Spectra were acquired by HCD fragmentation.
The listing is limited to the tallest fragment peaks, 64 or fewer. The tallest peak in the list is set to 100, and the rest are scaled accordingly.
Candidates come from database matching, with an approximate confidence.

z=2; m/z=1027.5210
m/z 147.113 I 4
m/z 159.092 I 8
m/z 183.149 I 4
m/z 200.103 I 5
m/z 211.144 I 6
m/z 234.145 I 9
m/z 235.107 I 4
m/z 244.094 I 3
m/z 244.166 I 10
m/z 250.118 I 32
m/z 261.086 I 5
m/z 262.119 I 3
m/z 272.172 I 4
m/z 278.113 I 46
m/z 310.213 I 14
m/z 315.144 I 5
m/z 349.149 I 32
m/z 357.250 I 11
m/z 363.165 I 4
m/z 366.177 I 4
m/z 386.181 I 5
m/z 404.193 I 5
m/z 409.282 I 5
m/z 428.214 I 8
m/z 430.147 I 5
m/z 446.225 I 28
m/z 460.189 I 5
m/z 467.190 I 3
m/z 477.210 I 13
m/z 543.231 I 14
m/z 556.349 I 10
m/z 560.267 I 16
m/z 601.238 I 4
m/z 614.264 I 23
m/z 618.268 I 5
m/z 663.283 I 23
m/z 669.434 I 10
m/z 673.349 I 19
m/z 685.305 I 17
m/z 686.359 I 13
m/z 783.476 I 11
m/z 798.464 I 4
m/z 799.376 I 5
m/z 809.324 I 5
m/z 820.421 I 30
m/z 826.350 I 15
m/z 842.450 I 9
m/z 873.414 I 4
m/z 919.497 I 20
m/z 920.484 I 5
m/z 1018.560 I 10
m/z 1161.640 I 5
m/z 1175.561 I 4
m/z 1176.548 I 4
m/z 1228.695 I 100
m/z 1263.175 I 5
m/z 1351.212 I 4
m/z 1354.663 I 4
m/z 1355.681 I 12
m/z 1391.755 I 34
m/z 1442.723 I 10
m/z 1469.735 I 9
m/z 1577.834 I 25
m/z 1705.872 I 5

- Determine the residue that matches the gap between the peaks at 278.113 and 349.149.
  The step is 71.036; alanine (A) has residue mass 71.037 and matches it.

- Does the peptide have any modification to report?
  No, none.

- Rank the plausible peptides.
  NYAQWYPIVVFLNPDSK (very strong)

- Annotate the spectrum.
  y1 147.113; y2 234.145; y4 446.225; y5 560.267; y6 673.349; y7 820.421; y8 919.497; y9 1018.560; y11 1228.695; y12 1391.755; y13 1577.834; b2 278.113; b3 349.149; b4 477.210; b5 663.283; b6 826.350; b14 1705.872; y4-H2O 428.214; b2-NH3 261.086; b4-NH3 460.189; b6-NH3 809.324; a2 250.118; int(PI-CO) 183.149; int(AQ) 200.103; int(PI) 211.144; int(YA) 235.107; int(PIV) 310.213; int(QW) 315.144; int(YAQ) 363.165; int(AQW) 386.181; int(PIVV) 409.282; int(PIVVF) 556.349; int(PIVVFL) 669.434; W immonium 159.092

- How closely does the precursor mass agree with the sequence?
  Taking 1027.5227 as the calculated m/z, the error equals -1.7 ppm.

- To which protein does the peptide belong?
  Tight junction protein 1 (TJP1, Q07157), residues 717 to 733.